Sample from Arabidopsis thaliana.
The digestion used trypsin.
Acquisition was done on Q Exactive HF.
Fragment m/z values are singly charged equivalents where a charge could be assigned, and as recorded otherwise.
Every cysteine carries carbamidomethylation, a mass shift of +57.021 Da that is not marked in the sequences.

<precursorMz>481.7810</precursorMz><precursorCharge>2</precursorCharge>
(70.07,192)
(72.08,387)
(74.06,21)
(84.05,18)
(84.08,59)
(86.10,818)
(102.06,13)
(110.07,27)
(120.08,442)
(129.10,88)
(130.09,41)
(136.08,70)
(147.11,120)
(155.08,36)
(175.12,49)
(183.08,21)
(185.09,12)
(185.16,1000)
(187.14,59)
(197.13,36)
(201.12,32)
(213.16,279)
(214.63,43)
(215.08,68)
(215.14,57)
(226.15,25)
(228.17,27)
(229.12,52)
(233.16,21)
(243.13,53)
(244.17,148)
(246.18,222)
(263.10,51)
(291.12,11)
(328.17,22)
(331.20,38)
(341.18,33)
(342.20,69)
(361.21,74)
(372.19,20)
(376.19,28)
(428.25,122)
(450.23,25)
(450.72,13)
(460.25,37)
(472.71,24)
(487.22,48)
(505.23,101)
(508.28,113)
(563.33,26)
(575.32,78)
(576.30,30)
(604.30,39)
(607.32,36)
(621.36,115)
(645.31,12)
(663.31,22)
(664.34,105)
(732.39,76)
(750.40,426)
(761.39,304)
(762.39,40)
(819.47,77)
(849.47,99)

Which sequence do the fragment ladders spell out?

Precursor record: m/z 481.7810 | charge 2+ | neutral mass 961.547 Da.

y series from the C-terminal end, starting value H2O + H+ (19.018):
y1 147.11: +128.09 = K
y2 246.18: +99.07 = V
y3 361.21: +115.03 = D
y4 508.28: +147.07 = F
y5 621.36: +113.08 = L/I
y6 750.40: +129.04 = E
y7 849.47: +99.07 = V
Difference between MH+ and the last y ion: 113.08 = L/I

b series | from N-terminus | start H+ (1.007):
b2 213.16: +212.15 = a gap that could be L/I + V
b3 342.20: +129.04 = E

The peptide that matches is LVEIFDVK, with a calculated mass of 961.548 Da. Note that the steps do not separate L from I.

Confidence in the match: very high, 99%
Assignments:
- 185.16: a2
- 86.10: Imm-L/I
- 120.08: Imm-F
- 750.40: y6
- 72.08: Imm-V
- 213.16: b2
- 246.18: y2
- 147.11: y1
- 621.36: y5
- 508.28: y4
- 505.23: int. EIFD
- 849.47: y7
- 129.10: y1-H2O
- 732.39: y6-H2O
- 361.21: y3
- 342.20: b3
- 84.08: Imm-K-NH3
- 215.14: int. EI-CO
- 243.13: int. EI
- 229.12: int. VE
- 263.10: int. FD
- 130.09: y1-NH3
- 201.12: int. VE-CO
- 376.19: int. IFD
- 228.17: y2-H2O
- 84.05: Imm-E-H2O
- 102.06: Imm-E